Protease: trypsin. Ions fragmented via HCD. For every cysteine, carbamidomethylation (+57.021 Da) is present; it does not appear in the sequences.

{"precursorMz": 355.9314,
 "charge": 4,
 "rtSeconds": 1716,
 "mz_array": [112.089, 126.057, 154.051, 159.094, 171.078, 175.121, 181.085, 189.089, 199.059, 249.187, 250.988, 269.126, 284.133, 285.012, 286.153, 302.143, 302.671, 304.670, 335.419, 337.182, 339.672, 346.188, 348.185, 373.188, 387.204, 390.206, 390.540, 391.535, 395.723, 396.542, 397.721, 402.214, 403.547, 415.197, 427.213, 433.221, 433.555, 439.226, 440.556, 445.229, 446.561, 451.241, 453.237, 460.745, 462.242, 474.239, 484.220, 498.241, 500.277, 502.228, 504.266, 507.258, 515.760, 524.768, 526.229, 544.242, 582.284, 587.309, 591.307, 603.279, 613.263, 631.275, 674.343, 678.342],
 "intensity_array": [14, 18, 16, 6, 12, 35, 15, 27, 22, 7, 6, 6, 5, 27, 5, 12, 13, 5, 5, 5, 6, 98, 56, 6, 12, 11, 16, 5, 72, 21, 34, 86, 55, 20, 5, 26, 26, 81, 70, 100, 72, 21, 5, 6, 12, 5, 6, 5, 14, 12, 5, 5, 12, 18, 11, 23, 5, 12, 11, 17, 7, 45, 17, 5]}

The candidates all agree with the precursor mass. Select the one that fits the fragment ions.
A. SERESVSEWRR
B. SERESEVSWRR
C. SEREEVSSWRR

Which one? C, SEREEVSSWRR.

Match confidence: 0.99
Ions assigned: 175.121 = y1, 302.671 = y4++, 346.188 = y5++, 395.723 = y6++, 524.768 = y8++, 402.214 = y9+++, 445.229 = y10+++, 373.188 = b3, 502.228 = b4, 631.275 = b5, 500.277 = y3-NH3, 587.309 = y4-NH3, 674.343 = y5-NH3, 337.182 = y5-H2O++, 451.241 = y7-H2O++, 515.760 = y8-H2O++, 484.220 = b4-H2O, 613.263 = b5-H2O, 189.089 = a2, 603.279 = a5, 474.239 = parent+++, 286.153 = internal ER, 415.197 = internal ERE, 544.242 = internal EREE, 112.089 = imm(R-NH3), 159.094 = imm(W)